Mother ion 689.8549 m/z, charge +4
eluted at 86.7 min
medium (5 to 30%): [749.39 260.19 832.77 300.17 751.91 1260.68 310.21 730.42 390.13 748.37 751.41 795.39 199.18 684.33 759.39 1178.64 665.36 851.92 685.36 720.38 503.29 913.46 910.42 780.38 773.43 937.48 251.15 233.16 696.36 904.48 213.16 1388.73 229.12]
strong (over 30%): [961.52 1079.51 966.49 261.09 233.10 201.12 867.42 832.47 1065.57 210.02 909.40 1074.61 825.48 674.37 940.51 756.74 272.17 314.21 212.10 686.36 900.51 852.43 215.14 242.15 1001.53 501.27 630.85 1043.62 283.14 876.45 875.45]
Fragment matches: 233.10 is a2, 260.19 is y2, 261.09 is b2, 300.17 is y5-H2O^2+, 390.13 is b3, 501.27 is y12^3+, 630.85 is y10^2+, 684.33 is b12^2+, 685.36 is parent-NH3^4+, 686.36 is y11-NH3^2+, 748.37 is b13^2+, 751.41 is y12^2+, 751.91 is y12^2+ M+1, 832.47 is y7, 875.45 is y22^3+, 961.52 is y8, 1001.53 is y17^2+, 1065.57 is y18^2+, 1074.61 is y9, 1260.68 is y10, 1388.73 is y11
ID: MEEVHKEANSVLQWLESKEEVLK selected as M+1 90%
Elemental formula: C121H195N31O40S; Intensity explained: 37%; Bonds covered: 12 of 22; From protein: Microtubule-actin cross-linking factor 1, isoforms 1/2/3/4/5 (MACF1, Q9UPN3); Location: 4467-4489; Precursor neutral mass: 2755.390 Da (M+1 peak)

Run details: The sample was taken from Homo sapiens. Experimental condition: material: lung tissue; clinical group: lung adenocarcinoma tumor; method: nanoLC-MS/MS, Q Exactive Plus, data-dependent, label-free. Proteins were proteolysed with trypsin. For these spectra the fragmentation method was HCD.